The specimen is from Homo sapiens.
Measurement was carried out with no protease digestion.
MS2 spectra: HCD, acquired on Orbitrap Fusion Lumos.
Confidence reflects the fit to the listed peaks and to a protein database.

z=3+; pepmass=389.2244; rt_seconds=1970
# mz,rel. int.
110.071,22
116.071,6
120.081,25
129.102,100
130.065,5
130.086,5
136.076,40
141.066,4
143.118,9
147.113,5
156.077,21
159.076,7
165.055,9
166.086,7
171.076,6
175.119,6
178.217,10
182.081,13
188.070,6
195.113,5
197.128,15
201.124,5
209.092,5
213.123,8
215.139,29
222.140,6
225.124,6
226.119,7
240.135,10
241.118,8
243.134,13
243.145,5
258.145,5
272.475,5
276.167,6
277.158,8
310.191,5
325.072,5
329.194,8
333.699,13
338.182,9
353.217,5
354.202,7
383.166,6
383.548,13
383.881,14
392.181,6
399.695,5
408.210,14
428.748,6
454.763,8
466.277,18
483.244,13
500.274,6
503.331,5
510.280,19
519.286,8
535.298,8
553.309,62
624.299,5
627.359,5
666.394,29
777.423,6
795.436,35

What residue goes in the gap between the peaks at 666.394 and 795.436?
The match is glutamate (E): gap 129.042, residue mass 129.043.

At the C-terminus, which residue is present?
The residue is tyrosine (Y).

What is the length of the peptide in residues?
Residue count: 9.

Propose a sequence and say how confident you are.
#1 KELELSKRY (very high)

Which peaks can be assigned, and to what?
ion	m/z
y1+ +Y	182.081
y2+ +R	338.182
y3+ +K	466.277
y4+ +S	553.309
y4++	277.158
y5+ +L	666.394
y5++	333.699
y6+ +E	795.436
y7++ +L	454.763
y8++ +E	519.286
b2+ +KE	258.145
b4+ +LE	500.274
y4-H2O+	535.298
y6-H2O+	777.423
y8-H2O++	510.280
b2-H2O+	240.135
b2-NH3+	241.118
b3-H2O+	353.217
b3-NH3+	354.202
b4-NH3+	483.244
p-NH3+++	383.548
internal LS	201.124
internal EL-CO	215.139
internal EL-H2O	225.124
internal EL	243.134
immonium Y	136.076
p-NH3+++ M+1	383.881